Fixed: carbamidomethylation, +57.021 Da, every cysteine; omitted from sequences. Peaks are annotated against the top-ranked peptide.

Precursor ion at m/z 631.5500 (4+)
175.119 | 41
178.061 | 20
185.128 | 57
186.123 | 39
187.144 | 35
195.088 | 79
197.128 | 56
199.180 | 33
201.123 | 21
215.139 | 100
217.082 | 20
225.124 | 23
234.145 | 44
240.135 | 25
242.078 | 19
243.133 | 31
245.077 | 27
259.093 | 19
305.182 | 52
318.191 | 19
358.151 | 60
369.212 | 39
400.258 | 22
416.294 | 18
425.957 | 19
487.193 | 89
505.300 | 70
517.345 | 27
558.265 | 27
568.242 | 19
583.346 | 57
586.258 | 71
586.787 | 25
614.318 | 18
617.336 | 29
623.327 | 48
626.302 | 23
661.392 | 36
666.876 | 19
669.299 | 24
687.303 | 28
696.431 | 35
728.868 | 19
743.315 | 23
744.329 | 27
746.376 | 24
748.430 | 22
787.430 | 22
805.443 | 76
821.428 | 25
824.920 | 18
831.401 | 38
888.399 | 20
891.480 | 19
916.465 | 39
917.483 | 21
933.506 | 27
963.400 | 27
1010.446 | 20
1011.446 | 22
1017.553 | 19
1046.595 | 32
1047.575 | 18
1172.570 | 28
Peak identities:
234.145: y2 +SK
305.182: y3 +A
505.300: y5 +SL
661.392: y7 +GV
748.430: y8 +S
805.443: y9 +G
933.506: y10 +Q
1046.595: y11 +L
666.876: y14^2 +TGK
195.088: b2 +GH
358.151: b3 +Y
487.193: b4 +E
586.258: b5 +V
687.303: b6 +T
744.329: b7 +G
400.258: y4-H2O
201.123: y4-NH3^2
787.430: y9-H2O
916.465: y10-NH3
568.242: b5-H2O
669.299: b6-H2O
558.265: a5
185.128: internal LA
186.123: internal GK
217.082: internal DE-CO
245.077: internal DE
Best match: GHYEVTGSDDETGKLQGSGVSLASK as its M+1 isotope (fair); else GHYEVTGSDDETGKLQ(deam)GSGVSLASK (speculative)
A deamidated peptide is hard to tell from a heavier isotope of the unmodified one.
Observed mass: 2522.171 Da (M+1 peak)

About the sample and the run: organism=Homo sapiens. Recorded for this sample: material: eutopic endometrial stromal cells; clinical group: control (no endometriosis); method: SILAC spike-in standard, Q Exactive LC-MS/MS. Proteolytic enzyme: trypsin. The spectra were recorded with HCD fragmentation.